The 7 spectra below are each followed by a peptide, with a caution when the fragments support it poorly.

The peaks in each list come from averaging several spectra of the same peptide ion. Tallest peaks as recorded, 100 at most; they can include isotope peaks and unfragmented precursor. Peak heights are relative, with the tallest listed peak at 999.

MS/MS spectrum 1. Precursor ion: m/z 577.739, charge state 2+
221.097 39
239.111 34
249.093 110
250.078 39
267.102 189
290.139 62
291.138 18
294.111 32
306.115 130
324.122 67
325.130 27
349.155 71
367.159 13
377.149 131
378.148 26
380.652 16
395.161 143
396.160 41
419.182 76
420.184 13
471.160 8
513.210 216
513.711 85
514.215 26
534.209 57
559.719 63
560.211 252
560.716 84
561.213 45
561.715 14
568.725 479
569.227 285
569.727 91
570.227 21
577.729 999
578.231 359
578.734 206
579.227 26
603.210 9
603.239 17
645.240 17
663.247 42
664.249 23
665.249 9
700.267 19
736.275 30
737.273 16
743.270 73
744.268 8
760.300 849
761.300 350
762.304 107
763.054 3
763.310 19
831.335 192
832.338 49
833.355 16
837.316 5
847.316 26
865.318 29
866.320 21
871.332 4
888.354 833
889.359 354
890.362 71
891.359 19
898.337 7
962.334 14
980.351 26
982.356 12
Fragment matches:
y2	290.139
y3	419.182
y4	534.209
y5	663.247
y6	760.300
y6(2+)	380.652
y7	831.335
y8	888.354
y9(2+)	513.210
b2	267.102
b3	324.122
b4	395.161
b7	736.275
b8	865.318
b9	980.351
y5-H2O	645.240
y6-NH3	743.270
y8-NH3	871.332
b2-H2O	249.093
b3-H2O	306.115
b4-H2O	377.149
b6-H2O	603.239
b8-H2O	847.316
b9-H2O	962.334
a2	239.111
a8	837.316
parent-H2O(2+)	568.725
parent(2+)	577.729
int(PEDE)	471.160
y2 isotope	291.138
b3 isotope	325.130
b4-H2O isotope	378.148
b4 isotope	396.160
y3 isotope	420.184
y9(2+) isotope	513.711
y9(2+) 2nd isotope	514.215
parent-H2O(2+) isotope	569.227
parent-H2O(2+) 2nd isotope	569.727
parent-H2O(2+) 3rd isotope	570.227
parent(2+) isotope	578.231
parent(2+) 2nd isotope	578.734
parent(2+) 3rd isotope	579.227
y5 isotope	664.249
y5 2nd isotope	665.249
b7 isotope	737.273
y6-NH3 isotope	744.268
y6 isotope	761.300
y6 2nd isotope	762.304
y6 3rd isotope	763.310
y7 isotope	832.338
y7 2nd isotope	833.355
b8 isotope	866.320
y8 isotope	889.359
y8 2nd isotope	890.362
y8 3rd isotope	891.359
ID: EHGAPEDEDR (60%); or EHGAPEDEN(+0.98)R (30%)

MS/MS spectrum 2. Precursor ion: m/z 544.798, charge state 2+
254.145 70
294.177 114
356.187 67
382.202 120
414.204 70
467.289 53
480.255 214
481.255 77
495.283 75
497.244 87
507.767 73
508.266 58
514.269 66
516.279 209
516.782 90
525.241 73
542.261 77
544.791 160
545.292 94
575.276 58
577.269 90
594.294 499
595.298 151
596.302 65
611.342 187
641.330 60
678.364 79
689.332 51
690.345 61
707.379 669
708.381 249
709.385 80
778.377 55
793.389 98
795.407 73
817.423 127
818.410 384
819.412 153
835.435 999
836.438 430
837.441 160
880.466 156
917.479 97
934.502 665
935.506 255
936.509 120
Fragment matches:
y2	294.177
y3	480.255
y4	594.294
y5	707.379
y6	835.435
y7	934.502
y8(2+)	516.279
b3	254.145
b4	382.202
b5	495.283
b7	795.407
y4-NH3	577.269
y5-NH3	690.345
y6-NH3	818.410
y7-NH3	917.479
y8-NH3(2+)	507.767
b7-NH3	778.377
a5	467.289
parent(2+)	544.791
int(QIN)	356.187
int(INW)	414.204
int(QINW)	542.261
y3 isotope	481.255
y8-NH3(2+) isotope	508.266
y8(2+) isotope	516.782
parent(2+) isotope	545.292
y4 isotope	595.298
y4 2nd isotope	596.302
y5 isotope	708.381
y5 2nd isotope	709.385
y6-NH3 isotope	819.412
y6 isotope	836.438
y6 2nd isotope	837.441
y7 isotope	935.506
y7 2nd isotope	936.509
ID: GPVQINWFK (99%)
Calculated monoisotopic mass: 1087.5815 Da; Backbone bonds with an ion: 7 of 8; Residues the ladder does not order: F8-K9

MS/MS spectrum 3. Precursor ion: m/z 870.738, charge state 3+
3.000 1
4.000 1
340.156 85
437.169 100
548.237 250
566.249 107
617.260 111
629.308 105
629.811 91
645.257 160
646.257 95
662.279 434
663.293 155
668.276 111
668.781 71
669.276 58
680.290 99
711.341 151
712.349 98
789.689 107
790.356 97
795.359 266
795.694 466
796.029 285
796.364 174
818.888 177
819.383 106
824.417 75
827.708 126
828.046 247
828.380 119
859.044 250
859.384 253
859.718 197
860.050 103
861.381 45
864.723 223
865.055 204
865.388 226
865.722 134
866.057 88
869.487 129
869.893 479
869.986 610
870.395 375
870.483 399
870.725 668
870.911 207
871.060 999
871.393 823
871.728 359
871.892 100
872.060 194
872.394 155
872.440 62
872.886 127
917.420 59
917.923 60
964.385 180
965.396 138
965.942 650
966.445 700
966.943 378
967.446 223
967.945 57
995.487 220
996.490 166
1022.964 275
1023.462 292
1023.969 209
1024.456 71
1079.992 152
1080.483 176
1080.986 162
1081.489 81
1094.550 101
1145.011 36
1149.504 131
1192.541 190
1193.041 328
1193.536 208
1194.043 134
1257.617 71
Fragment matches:
y6	711.341
y7	824.417
y9	995.487
y10	1094.550
y11	1257.617
y11(2+)	629.308
y16(2+)	917.420
y17(2+)	965.942
y18(2+)	1022.964
y19(2+)	1079.992
y21(2+)	1192.541
y21(3+)	795.359
y22(3+)	827.708
b5	566.249
b6	680.290
b5-H2O	548.237
b6-H2O	662.279
parent-H2O(3+)	864.723
parent(3+)	870.725
int(PQN)	340.156
y11(2+) isotope	629.811
b6-H2O isotope	663.293
y6 isotope	712.349
y21(3+) isotope	795.694
y21(3+) 2nd isotope	796.029
y21(3+) 3rd isotope	796.364
y22(3+) isotope	828.046
y22(3+) 2nd isotope	828.380
parent-H2O(3+) isotope	865.055
parent-H2O(3+) 2nd isotope	865.388
parent-H2O(3+) 3rd isotope	865.722
parent(3+) isotope	871.060
parent(3+) 2nd isotope	871.393
parent(3+) 3rd isotope	871.728
y16(2+) isotope	917.923
y17(2+) isotope	966.445
y17(2+) 2nd isotope	966.943
y17(2+) 3rd isotope	967.446
y9 isotope	996.490
y18(2+) isotope	1023.462
y18(2+) 2nd isotope	1023.969
y18(2+) 3rd isotope	1024.456
y19(2+) isotope	1080.483
y19(2+) 2nd isotope	1080.986
y19(2+) 3rd isotope	1081.489
y21(2+) isotope	1193.041
y21(2+) 2nd isotope	1193.536
y21(2+) 3rd isotope	1194.043
ID: EPPQNNPDC(+57.02)TTVYVGNLGHEVNR (90%)
Calculated monoisotopic mass: 2609.1929 Da; Backbone bonds with an ion: 11 of 22; Residues the ladder does not order: P3-Q4, D8-V12, G15-N16, G18-R23

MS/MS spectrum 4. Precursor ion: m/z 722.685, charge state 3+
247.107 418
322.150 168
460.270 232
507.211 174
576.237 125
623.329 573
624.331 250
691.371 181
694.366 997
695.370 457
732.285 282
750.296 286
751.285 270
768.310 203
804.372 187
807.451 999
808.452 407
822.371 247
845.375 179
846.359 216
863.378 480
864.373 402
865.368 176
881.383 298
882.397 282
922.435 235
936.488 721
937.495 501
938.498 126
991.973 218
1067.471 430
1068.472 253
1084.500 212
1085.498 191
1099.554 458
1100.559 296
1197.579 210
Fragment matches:
y4	460.270
y5	623.329
y6	694.366
y7	807.451
y8	936.488
y9	1099.554
b5	507.211
b8	768.310
b9	881.383
b10	1067.471
b6-H2O	576.237
b8-H2O	750.296
b8-NH3	751.285
b9-H2O	863.378
y5 isotope	624.331
y6 isotope	695.370
y7 isotope	808.452
b9-H2O isotope	864.373
b9-H2O 2nd isotope	865.368
b9 isotope	882.397
y8 isotope	937.495
y8 2nd isotope	938.498
b10 isotope	1068.472
y9 isotope	1100.559
ID: FGNTSSSSLWYELAYIEAK (99%)
Calculated monoisotopic mass: 2165.0317 Da; Backbone bonds with an ion: 9 of 18; Residues the ladder does not order: F1-S5, I16-K19

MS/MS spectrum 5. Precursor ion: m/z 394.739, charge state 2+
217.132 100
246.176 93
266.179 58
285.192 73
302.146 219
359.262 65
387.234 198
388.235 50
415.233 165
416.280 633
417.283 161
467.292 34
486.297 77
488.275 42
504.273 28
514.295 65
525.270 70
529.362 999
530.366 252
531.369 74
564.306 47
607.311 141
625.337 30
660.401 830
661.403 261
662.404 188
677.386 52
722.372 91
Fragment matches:
y2	246.176
y3	359.262
y4	416.280
y5	529.362
y6	660.401
int(MLG)	302.146
int(MLGL)	415.233
y4 isotope	417.283
y5 isotope	530.366
y5 2nd isotope	531.369
y6 isotope	661.403
y6 2nd isotope	662.404
ID: GAMLGLVK (99%)
Calculated monoisotopic mass: 787.4626 Da; Backbone bonds with an ion: 5 of 7; Residues the ladder does not order: G1-A2, V7-K8

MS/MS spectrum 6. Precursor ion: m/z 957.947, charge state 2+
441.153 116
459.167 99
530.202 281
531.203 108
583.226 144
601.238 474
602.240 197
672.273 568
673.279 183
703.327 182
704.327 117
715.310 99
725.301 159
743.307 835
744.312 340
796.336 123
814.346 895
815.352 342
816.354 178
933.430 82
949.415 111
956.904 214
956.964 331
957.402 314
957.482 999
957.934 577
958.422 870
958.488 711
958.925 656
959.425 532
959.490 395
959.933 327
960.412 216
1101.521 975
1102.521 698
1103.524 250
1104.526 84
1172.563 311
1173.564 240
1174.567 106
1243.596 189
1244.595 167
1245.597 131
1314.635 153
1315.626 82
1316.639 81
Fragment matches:
y7	703.327
y9	933.430
y11	1101.521
y12	1172.563
y13	1243.596
y14	1314.635
b4	459.167
b5	530.202
b6	601.238
b7	672.273
b8	743.307
b9	814.346
b4-H2O	441.153
b6-H2O	583.226
b8-H2O	725.301
b9-H2O	796.336
a8	715.310
parent-NH3(2+)	949.415
parent(2+)	957.934
b5 isotope	531.203
b6 isotope	602.240
b7 isotope	673.279
y7 isotope	704.327
b8 isotope	744.312
b9 isotope	815.352
b9 2nd isotope	816.354
parent(2+) isotope	958.422
parent(2+) 2nd isotope	958.925
parent(2+) 3rd isotope	959.425
y11 isotope	1102.521
y11 2nd isotope	1103.524
y11 3rd isotope	1104.526
y12 isotope	1173.564
y12 2nd isotope	1174.567
y13 isotope	1244.595
y13 2nd isotope	1245.597
y14 isotope	1315.626
y14 2nd isotope	1316.639
ID: EEEAAAAAAPAMVGEEAAAR (90%)
Calculated monoisotopic mass: 1913.8789 Da; Backbone bonds with an ion: 8 of 19; Residues the ladder does not order: E1-A4, P10-A11, M12-V13, G14-R20

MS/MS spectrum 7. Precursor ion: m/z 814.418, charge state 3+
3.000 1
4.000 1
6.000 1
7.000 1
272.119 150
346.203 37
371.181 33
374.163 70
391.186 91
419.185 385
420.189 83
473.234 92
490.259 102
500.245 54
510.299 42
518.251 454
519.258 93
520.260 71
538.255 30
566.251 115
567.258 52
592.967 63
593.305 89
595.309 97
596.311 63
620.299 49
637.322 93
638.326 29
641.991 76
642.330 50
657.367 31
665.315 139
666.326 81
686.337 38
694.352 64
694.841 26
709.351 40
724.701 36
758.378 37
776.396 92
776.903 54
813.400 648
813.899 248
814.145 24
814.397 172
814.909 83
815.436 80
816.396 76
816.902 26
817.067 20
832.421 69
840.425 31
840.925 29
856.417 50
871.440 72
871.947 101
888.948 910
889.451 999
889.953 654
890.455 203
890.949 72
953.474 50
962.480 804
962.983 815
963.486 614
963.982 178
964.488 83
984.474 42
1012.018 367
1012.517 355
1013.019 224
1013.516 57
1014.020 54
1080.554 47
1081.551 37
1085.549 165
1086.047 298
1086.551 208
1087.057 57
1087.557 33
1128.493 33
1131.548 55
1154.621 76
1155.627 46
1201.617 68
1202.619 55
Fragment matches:
y5	595.309
y6	709.351
y7	856.417
y8	984.474
y9	1131.548
y13(2+)	776.396
y14(2+)	840.425
y15(2+)	888.948
y16(2+)	962.480
y17(2+)	1012.018
y18(2+)	1085.549
b3	272.119
b4	419.185
b5	518.251
b6	665.315
y16-H2O(2+)	953.474
b5-H2O	500.245
a4	391.186
a5	490.259
a6	637.322
parent(3+)	814.397
int(VFV)	346.203
b4 isotope	420.189
b5 isotope	519.258
y5 isotope	596.311
a6 isotope	638.326
b6 isotope	666.326
y13(2+) isotope	776.903
y14(2+) isotope	840.925
y15(2+) isotope	889.451
y15(2+) 2nd isotope	889.953
y15(2+) 3rd isotope	890.455
y16(2+) isotope	962.983
y16(2+) 2nd isotope	963.486
y16(2+) 3rd isotope	963.982
y17(2+) isotope	1012.517
y17(2+) 2nd isotope	1013.019
y17(2+) 3rd isotope	1013.516
y18(2+) isotope	1086.047
y18(2+) 2nd isotope	1086.551
y18(2+) 3rd isotope	1087.057
ID: GDVFVFPQGLIHFQFNPVHDK (99%)
Calculated monoisotopic mass: 2440.2328 Da; Backbone bonds with an ion: 11 of 20; Residues the ladder does not order: G1-V3, G9-H12, P17-K21

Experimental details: Organism of origin: Zea mays. Fragmentation method: CID.